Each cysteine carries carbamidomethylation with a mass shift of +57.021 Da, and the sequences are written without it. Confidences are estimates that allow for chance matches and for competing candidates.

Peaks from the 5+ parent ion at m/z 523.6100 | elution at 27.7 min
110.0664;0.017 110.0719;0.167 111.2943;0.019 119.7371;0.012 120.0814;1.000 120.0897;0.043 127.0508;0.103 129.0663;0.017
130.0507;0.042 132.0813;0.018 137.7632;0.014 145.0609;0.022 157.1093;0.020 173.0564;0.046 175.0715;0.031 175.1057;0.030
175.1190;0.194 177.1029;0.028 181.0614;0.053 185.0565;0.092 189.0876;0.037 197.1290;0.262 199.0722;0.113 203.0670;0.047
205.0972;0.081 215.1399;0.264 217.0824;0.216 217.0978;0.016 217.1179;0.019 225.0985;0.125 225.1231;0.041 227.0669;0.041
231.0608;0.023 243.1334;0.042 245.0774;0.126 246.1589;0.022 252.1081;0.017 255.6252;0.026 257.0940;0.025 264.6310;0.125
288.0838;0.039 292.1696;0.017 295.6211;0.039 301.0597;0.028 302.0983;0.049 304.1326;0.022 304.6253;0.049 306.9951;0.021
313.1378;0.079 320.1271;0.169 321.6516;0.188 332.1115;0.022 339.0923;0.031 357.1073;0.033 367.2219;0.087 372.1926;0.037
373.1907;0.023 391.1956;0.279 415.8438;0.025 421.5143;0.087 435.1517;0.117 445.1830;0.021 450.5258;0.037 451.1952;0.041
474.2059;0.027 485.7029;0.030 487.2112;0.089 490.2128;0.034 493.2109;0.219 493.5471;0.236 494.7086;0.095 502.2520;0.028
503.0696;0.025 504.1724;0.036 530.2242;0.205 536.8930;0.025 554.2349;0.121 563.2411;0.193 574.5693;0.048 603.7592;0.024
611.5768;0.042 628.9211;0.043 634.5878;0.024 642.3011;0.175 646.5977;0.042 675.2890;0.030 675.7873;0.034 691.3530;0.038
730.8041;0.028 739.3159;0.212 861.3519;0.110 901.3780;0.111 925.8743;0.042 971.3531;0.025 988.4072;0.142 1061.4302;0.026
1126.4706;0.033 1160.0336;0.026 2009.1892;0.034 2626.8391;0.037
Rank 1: ELFGDDSEDEGASHHSGSDNHSER
Est. probability: 0.90
Runners-up: none close
Modified residues: none
Precursor error: -3.8 ppm
Matched intensity: 77%
Protein's organism: Homo sapiens
Neutral mass: 2613.014 Da
Residues whose order the peaks leave open: E1-L2, F3-D6, D9-E10, G17-D19, S22-E23
Assignments: 175.1190 is y1+, 391.1956 is y3+, 264.6310 is y4++, 642.3011 is y5+, 321.6516 is y5++, 901.3780 is y8+, 451.1952 is y8++, 988.4072 is y9+, 494.7086 is y9++, 563.2411 is y10++, 421.5143 is y11+++, 675.2890 is y12++, 450.5258 is y12+++, 474.2059 is y13+++, 739.3159 is y14++, 493.2109 is y14+++, 861.3519 is y16++, 574.5693 is y16+++, 925.8743 is y17++, 646.5977 is y18+++, 243.1334 is b2+, 157.1093 is y1-H2O+, 255.6252 is y4-H2O++, 313.1378 is y5-NH3++, 485.7029 is y9-H2O++, 554.2349 is y10-H2O++, 730.8041 is y14-NH3++, 225.1231 is b2-H2O+, 372.1926 is b3-H2O+, 215.1399 is a2+, 127.0508 is int. SG-H2O, 129.0663 is int. GA, 145.0609 is int. SG, 173.0564 is int. GD, 175.0715 is int. DS-CO, 177.1029 is int. FG-CO, 185.0565 is int. DS-H2O, 189.0876 is int. SE-CO, 199.0722 is int. SE-H2O, 203.0670 is int. DS, 205.0972 is int. FG, 217.0824 is int. SE, 225.0985 is int. SH, 227.0669 is int. ED-H2O, 231.0608 is int. DD, 245.0774 is int. ED, 252.1081 is int. NH, 288.0838 is int. GDD, 302.0983 is int. DEG, 320.1271 is int. FGD, 332.1115 is int. DSE, 435.1517 is int. FGDD, 110.0719 is imm(H), 120.0814 is imm(F), 493.5471 is y14+++ iso1, 675.7873 is y12++ iso1

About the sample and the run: The sample originates from Homo sapiens. The protease used was trypsin. Fragmentation method: HCD.